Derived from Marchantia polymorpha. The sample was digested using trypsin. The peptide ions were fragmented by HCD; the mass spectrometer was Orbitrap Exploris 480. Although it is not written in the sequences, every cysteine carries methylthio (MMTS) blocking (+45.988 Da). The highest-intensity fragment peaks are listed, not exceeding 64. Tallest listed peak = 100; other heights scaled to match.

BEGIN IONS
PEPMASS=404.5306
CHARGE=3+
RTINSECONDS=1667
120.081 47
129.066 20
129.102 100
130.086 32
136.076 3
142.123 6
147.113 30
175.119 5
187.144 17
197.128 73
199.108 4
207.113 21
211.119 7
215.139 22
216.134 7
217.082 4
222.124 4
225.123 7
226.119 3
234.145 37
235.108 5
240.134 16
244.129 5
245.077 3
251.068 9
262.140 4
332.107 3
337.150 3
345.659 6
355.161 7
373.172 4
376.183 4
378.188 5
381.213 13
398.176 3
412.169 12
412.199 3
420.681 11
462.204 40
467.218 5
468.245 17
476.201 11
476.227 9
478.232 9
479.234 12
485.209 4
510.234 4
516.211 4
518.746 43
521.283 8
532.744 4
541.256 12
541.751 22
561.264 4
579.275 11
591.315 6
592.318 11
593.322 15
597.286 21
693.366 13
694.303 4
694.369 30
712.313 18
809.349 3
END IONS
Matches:
- EIEKDESFSK, 90%
- ELEKDESFSK, 10%
Leucine and isoleucine cannot be told apart here.
Molecular formula: C52H82N12O21; Monoisotopic mass: 1210.5717 Da; Precursor error: -1.5 ppm; Share of listed intensity explained: 43%; Neutral mass: 1210.570 Da; Residues whose order the peaks leave open: E1-K4
Peak labels (first sequence):
m/z 120.081: immonium F
m/z 129.102: y1-H2O+
m/z 130.086: y1-NH3+
m/z 147.113: y1+
m/z 215.139: a2+
m/z 216.134: y2-H2O+
m/z 225.123: b2-H2O+
m/z 234.145: y2+
m/z 332.107: internal-DES
m/z 355.161: internal-EKD-H2O
m/z 373.172: internal-EKD
m/z 381.213: y3+
m/z 412.199: y7-NH3++
m/z 468.245: y4+
m/z 476.227: y8-H2O++
m/z 579.275: y5-H2O+
m/z 597.286: y5+
m/z 694.303: y6-H2O+
m/z 712.313: y6+